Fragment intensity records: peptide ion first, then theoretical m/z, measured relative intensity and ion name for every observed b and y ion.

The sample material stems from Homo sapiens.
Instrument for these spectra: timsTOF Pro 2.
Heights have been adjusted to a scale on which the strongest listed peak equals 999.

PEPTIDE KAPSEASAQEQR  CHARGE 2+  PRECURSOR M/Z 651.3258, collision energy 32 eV
1102.512=684 <y10>
1005.460=463 <y9>
718.348=738 <y6>
631.316=691 <y5>
560.279=999 <y4>

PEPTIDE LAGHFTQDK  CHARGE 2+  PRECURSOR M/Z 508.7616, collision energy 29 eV
903.432=236 <y8>
870.410=227 <b8>
832.395=213 <y7>
775.373=303 <y6>
638.314=999 <y5>
627.325=172 <b6>
491.246=335 <y4>
379.209=323 <b4>
242.150=184 <b3>

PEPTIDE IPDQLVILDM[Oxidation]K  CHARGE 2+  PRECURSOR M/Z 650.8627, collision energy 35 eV
1187.634=397 <y10>
1154.613=282 <b10>
1090.581=252 <y9>
1007.577=38 <b9>
975.554=541 <y8>
892.550=294 <b8>
847.496=255 <y7>
779.466=267 <b7>
734.412=637 <y6>
666.382=210 <b6>
635.343=545 <y5>
567.314=526 <b5>
522.259=999 <y4>
454.230=480 <b4>
409.175=572 <y3>
294.148=637 <y2>

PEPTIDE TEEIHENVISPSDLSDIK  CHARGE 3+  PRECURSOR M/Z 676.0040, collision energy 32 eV
1152.553=455 <b10>
1074.568=385 <y10>
1065.521=474 <b9>
962.979=642 <y17^2>
961.484=854 <y9>
952.437=999 <b8>
883.908=600 <b16^2>
874.452=811 <y8>
853.369=966 <b7>
777.399=286 <y7>
777.394=375 <y14^2>
610.283=511 <b5>
576.780=652 <b10^2>
575.340=450 <y5>
481.245=642 <y9^2>
476.722=600 <b8^2>
437.729=708 <y8^2>
427.188=788 <b7^2>
360.140=469 <b3>

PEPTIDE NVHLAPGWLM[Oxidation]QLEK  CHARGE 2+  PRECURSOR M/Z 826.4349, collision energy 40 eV
1301.692=562 <y11>
1188.608=468 <y10>
1117.571=320 <y9>
988.536=507 <b9>
777.417=624 <y6>
535.299=702 <b5>
517.298=851 <y4>
464.262=687 <b4>
351.178=999 <b3>

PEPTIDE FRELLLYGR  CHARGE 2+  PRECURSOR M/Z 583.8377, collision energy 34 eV
863.499=591 <y7>
772.472=999 <b6>
621.372=550 <y5>
433.219=650 <b3>
395.204=467 <y3>

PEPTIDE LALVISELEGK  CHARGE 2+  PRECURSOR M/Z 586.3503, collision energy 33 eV
1058.609=422 <y10>
987.572=327 <y9>
874.488=345 <y8>
775.420=649 <y7>
726.440=540 <b7>
662.336=854 <y6>
575.304=999 <y5>
510.365=759 <b5>
446.261=427 <y4>
397.281=531 <b4>
298.213=581 <b3>